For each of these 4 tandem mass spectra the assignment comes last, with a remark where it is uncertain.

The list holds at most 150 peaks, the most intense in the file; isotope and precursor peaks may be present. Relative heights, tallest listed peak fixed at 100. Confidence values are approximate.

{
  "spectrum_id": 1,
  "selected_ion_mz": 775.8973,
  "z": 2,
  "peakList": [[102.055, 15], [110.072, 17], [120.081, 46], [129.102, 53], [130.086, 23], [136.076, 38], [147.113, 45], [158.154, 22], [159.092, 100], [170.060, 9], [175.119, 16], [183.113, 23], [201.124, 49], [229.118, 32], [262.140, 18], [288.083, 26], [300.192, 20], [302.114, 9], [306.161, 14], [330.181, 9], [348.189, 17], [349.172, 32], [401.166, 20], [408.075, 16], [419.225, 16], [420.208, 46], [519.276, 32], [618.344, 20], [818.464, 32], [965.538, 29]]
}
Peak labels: 147.113 y1; 262.140 y2; 349.172 y3; 420.208 y4; 519.276 y5; 618.344 y6; 818.464 y8; 965.538 y9; 129.102 y1-H2O; 130.086 y1-NH3; 183.113 int. SI-H2O; 201.124 int. SI; 300.192 int. SIV; 302.114 int. DW; 330.181 int. FSI-H2O; 348.189 int. FSI; 120.081 immonium F; 159.092 immonium W
Matches: {"LNGDWFSIVVASDK": "good, 85%", "none of these": "speculative, 15%"}
Mods: none | Intensity explained: 72% | Bond coverage: 8 of 13

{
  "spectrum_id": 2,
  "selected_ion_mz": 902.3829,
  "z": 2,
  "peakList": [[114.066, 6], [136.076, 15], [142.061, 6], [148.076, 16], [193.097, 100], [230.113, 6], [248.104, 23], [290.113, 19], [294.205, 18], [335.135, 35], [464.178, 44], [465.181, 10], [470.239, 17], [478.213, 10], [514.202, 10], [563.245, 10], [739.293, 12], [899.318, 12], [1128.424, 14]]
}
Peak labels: 478.213 y4; 739.293 y6; 899.318 y7; 1128.424 y9; 335.135 b2; 464.178 b3; 563.245 b4; 193.097 a1; 230.113 int. TQ; 136.076 immonium Y; 465.181 b3 isotope
Matches: {"(cam)-YNEVLTQC(cam)C(cam)TESDK": "fair, 70%", "none of these": "speculative, 30%"}

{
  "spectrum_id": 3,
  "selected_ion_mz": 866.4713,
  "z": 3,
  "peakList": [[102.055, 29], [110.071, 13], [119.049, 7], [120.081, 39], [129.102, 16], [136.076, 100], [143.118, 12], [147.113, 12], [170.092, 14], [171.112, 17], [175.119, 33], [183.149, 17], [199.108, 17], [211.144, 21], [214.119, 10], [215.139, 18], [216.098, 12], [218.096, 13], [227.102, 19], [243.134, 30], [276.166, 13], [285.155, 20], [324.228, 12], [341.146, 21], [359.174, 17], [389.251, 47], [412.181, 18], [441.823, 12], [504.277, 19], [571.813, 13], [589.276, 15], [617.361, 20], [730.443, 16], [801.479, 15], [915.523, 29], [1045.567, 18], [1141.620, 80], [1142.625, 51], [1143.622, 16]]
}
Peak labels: 175.119 y1; 276.166 y2; 389.251 y3; 504.277 y4; 617.361 y5; 730.443 y6; 801.479 y7; 915.523 y8; 1141.620 y10; 171.112 b2; 285.155 b3; 143.118 a2; 183.149 int. PL-CO; 199.108 int. PE-CO; 211.144 int. PL; 214.119 int. NV; 215.139 int. LT; 216.098 int. TN; 227.102 int. PE; 243.134 int. EL; 324.228 int. PLL; 341.146 int. PEN; 412.181 int. PENA; 102.055 immonium E; 136.076 immonium Y; 1142.625 y10 isotope; 1143.622 y10 2nd isotope
Matches: {"VANPLLTNVELEYPENAILDLTR": "good, 90%"}
Mods: none | Intensity explained: 79% | Bond coverage: 11 of 22 | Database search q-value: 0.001 | From protein: Inter-alpha-trypsin inhibitor heavy chain H3 (Itih3, Q63416)

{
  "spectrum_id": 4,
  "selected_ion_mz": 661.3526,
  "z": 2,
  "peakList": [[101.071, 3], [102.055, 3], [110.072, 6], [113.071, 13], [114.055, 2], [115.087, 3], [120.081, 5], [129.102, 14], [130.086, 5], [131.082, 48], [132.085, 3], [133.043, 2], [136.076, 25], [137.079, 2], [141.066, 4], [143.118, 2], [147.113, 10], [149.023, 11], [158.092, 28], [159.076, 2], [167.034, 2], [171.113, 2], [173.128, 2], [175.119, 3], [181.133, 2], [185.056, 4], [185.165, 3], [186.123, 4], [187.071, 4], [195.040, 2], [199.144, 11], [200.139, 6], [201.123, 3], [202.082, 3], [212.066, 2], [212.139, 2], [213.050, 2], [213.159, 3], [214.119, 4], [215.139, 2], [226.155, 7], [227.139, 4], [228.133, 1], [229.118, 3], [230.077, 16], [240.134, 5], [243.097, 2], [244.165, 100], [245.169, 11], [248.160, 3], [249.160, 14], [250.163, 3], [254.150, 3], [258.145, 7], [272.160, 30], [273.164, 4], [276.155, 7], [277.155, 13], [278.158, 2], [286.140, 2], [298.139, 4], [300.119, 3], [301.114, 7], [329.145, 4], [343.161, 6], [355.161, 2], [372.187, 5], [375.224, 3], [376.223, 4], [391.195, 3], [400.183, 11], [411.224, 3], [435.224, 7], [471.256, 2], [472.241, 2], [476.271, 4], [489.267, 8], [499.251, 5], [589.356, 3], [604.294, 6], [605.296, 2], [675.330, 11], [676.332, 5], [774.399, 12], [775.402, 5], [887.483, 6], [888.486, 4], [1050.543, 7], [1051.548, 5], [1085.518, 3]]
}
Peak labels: 147.113 y1; 276.155 y2; 375.224 y3; 489.267 y4; 604.294 y5; 675.330 y6; 774.399 y7; 887.483 y8; 1050.543 y9; 159.076 b1; 272.160 b2; 435.224 b3; 129.102 y1-H2O; 130.086 y1-NH3; 258.145 y2-H2O; 471.256 y4-H2O; 472.241 y4-NH3; 254.150 b2-H2O; 131.082 a1; 244.165 a2; 143.118 int. VA-CO; 171.113 int. VA; 185.165 int. IV-CO; 186.123 int. NV-CO; 187.071 int. AD; 201.123 int. VE-CO; 202.082 int. DN-CO; 213.159 int. IV; 214.119 int. NV; 229.118 int. VE; 230.077 int. DN; 249.160 int. LY-CO; 277.155 int. LY; 286.140 int. VAD; 301.114 int. ADN; 329.145 int. DNV; 343.161 int. NVE; 376.223 int. YIV; 400.183 int. VADN; 102.055 immonium E; 136.076 immonium Y; 132.085 a1 isotope; 137.079 immonium Y isotope; 245.169 a2 isotope; 250.163 int. LY-CO isotope; 273.164 b2 isotope; 278.158 int. LY isotope; 605.296 y5 isotope; 676.332 y6 isotope; 775.402 y7 isotope; 888.486 y8 isotope; 1051.548 y9 isotope
Matches: {"(cam)-TLYIVADNVEK": "good, 90%"}
Mods: carbamidomethylation on the N-terminus | Intensity explained: 73% | Bond coverage: 10 of 10 | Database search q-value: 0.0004 | From protein: Odorant-binding protein (Obp1f, P08937)

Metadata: Biological source: Rattus norvegicus. Protease for the digest: trypsin.